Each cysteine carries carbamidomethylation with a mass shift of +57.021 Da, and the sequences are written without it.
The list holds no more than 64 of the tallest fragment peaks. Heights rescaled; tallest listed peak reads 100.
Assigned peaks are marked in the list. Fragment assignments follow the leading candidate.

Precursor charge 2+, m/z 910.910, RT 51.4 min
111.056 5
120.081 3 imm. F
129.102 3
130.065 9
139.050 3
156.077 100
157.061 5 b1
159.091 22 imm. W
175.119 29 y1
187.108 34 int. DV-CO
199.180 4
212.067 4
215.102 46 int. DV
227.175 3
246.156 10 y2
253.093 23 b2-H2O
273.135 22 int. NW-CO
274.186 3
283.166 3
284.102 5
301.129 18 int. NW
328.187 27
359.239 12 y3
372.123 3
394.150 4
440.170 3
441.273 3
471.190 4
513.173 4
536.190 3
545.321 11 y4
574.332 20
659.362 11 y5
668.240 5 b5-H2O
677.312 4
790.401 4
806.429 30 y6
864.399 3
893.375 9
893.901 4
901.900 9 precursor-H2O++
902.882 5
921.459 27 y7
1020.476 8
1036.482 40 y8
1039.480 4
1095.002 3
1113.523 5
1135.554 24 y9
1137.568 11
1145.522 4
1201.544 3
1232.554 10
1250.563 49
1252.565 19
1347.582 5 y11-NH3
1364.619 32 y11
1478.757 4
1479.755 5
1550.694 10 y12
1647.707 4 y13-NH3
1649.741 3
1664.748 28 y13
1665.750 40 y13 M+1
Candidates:
1. [Acetyl]-NNWNDVDDFNWLAR, probability 0.90
Molecular formula: C81H109N23O26; Calculated mass: 1819.7914 Da; Matched intensity: 57%; Bonds covered: 12 of 13; Order not fixed by the main ion series: N4-D5

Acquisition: The analysed material came from Homo sapiens. Protease: trypsin. Note that fragmentation was by HCD.